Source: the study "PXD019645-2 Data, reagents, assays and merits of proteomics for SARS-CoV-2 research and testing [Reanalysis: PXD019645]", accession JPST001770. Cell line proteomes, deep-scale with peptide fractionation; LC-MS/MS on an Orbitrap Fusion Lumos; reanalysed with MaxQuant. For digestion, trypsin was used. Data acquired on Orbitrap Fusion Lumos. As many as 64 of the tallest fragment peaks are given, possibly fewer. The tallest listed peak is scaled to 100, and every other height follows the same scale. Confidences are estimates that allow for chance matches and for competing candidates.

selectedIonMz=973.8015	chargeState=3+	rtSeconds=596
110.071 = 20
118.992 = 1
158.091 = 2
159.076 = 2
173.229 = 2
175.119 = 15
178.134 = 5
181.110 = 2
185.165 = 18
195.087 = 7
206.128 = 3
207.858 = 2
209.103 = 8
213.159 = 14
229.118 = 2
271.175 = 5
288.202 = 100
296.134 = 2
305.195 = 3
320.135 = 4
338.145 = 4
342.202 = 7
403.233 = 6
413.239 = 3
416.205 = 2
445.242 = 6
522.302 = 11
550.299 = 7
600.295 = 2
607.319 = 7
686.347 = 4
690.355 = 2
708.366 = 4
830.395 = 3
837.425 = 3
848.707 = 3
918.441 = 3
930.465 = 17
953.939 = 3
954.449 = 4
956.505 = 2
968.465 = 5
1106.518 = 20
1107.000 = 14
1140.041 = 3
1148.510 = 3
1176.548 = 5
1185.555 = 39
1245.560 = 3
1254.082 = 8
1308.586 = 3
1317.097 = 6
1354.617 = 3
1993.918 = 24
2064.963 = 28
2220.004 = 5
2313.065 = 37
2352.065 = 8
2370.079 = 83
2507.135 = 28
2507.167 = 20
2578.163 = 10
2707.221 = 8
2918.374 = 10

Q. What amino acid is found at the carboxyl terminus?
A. Arginine, written R.

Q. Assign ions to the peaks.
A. {"y2": 288.202, "y21": 2370.079, "y21++": 1185.555, "y20": 2313.065, "y18": 2064.963, "y17": 1993.918, "immonium H": 110.071, "y22": 2507.167, "y19++": 1106.518, "a2": 185.165, "y8": 930.465, "y1": 175.119, "b2": 213.159, "a5": 522.302, "y23": 2578.163, "y24": 2707.221, "y22++": 1254.082, "y21-H2O": 2352.065, "internal AH": 209.103, "b3": 342.202, "b6": 607.319, "b5": 550.299, "internal HG": 195.087, "y3": 403.233, "y2-NH3": 271.175, "y21-H2O++": 1176.548, "y6": 686.347, "internal EAH": 338.145, "b7": 708.366, "internal EAH-H2O": 320.135, "y16++": 953.939, "y22-NH3++": 1245.560, "b8-H2O": 837.425, "y15++": 918.441, "b4": 413.239, "internal HGT": 296.134, "internal VE": 229.118, "b7-H2O": 690.355, "y1-NH3": 158.091, "internal AH-CO": 181.110, "internal GT": 159.076}

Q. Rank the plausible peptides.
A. {"LVEAHGTFASATC[+57.0215]TVC[+57.0215]QRPFPGEDIR": "confident, 99%"}

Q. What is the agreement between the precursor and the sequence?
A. The theoretical m/z is 973.8007, which gives an error of +0.8 ppm.

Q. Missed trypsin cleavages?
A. No missed sites.

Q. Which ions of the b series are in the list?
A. b2, b3, b4, b5, b6 and b7.

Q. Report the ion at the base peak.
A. That peak, m/z 288.202, is y2: the last 2 residues (IR), charge 1+.